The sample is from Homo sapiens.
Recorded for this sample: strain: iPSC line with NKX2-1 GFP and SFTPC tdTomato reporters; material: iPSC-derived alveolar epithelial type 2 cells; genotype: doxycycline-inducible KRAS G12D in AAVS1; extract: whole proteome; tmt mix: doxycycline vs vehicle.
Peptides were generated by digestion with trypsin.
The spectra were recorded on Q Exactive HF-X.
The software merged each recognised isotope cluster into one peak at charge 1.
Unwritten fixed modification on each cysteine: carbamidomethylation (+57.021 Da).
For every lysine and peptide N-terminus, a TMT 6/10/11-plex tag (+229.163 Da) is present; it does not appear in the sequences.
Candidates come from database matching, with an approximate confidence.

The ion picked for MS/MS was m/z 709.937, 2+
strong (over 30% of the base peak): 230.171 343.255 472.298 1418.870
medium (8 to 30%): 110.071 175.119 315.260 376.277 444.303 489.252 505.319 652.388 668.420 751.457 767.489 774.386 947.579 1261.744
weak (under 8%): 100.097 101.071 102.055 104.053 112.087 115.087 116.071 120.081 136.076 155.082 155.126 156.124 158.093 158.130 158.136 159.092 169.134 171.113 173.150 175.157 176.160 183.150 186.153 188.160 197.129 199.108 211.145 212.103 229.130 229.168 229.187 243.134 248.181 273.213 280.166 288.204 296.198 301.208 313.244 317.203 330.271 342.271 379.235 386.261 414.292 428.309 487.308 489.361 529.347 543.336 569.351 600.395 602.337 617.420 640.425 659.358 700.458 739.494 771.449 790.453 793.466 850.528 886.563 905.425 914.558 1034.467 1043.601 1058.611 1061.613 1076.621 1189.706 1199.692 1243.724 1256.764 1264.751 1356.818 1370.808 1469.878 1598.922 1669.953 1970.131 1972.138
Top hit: LEPVVFEK
Probability correct: 0.99
Alternatives: n/a
Modified residues: only the fixed ones
Calculated monoisotopic mass: 1417.8586 Da
Matched intensity: 64%
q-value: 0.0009
Observed mass: 1417.859 Da
Interpreted peaks:
102.055 immonium E
120.081 immonium F
230.171 tag ion
296.198 internal-PVV
315.260 a1
343.255 b1
376.277 y1
444.303 a2
472.298 b2
487.308 y2-H2O
505.319 y2
569.351 b3
640.425 a4
652.388 y3
668.420 b4
739.494 a5
751.457 y4
767.489 b5
850.528 y5
886.563 a6
914.558 b6
947.579 y6
1043.601 b7
1058.611 y7-H2O
1076.621 y7
1418.870 precursor